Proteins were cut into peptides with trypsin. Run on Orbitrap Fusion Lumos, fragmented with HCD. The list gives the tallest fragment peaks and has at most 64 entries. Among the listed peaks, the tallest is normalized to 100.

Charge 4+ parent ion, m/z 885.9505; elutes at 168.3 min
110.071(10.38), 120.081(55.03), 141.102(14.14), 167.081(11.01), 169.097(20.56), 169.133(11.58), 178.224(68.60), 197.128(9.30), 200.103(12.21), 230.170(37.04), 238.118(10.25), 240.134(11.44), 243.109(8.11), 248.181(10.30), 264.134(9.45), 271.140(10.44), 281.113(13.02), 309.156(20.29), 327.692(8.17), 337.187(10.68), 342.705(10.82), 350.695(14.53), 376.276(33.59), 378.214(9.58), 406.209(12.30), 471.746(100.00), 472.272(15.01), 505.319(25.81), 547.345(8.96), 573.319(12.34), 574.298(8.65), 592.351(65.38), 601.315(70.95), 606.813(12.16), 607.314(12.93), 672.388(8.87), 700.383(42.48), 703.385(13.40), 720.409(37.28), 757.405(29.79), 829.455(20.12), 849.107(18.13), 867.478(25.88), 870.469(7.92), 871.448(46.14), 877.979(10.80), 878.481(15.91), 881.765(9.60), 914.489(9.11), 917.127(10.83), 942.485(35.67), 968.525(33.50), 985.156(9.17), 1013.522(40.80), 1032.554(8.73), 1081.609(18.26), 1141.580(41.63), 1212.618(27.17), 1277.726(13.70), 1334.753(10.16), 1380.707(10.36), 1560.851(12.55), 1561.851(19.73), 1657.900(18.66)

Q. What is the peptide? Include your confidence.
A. (tmt)-GGQEVGNAAQAPAPAAS(ph)PPPEGPVLTFQSEK(tmt) (confidence 99%)

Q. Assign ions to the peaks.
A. imm. F (120.081); int AP-CO (141.102); int AP (169.097); int PV-CO (169.133); int PV (197.128); int AQ (200.103); whole tag (230.170); int APA (240.134); int GNA (243.109); int VGN (271.140); int APAP (337.187); y1 (376.276); b3 (472.272); y2 (505.319); a4 (573.319); y3 (592.351); b4 (601.315); a5 (672.388); b5 (700.383); y4-NH3 (703.385); y4 (720.409); b6 (757.405); y13++ (829.455); y5 (867.478); b7 (871.448); y14++ (877.979); y14++ isotope (878.481); a8 (914.489); b8 (942.485); y6 (968.525); b9 (1013.522); y7 (1081.609); b10 (1141.580); b11 (1212.618); y9 (1277.726); y10 (1334.753); b13 (1380.707); y12 (1560.851); y12 isotope (1561.851); y13 (1657.900)

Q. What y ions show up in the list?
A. y1, y2, y3, y4, y5, y6, y7, y9, y10, y12, y13 and y14.

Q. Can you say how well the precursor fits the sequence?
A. Error +0.7 ppm vs. calculated m/z 885.9499.

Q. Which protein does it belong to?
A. Menin (Men1, O88559), residues 528 to 558.

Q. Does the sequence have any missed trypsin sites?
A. Count: 0.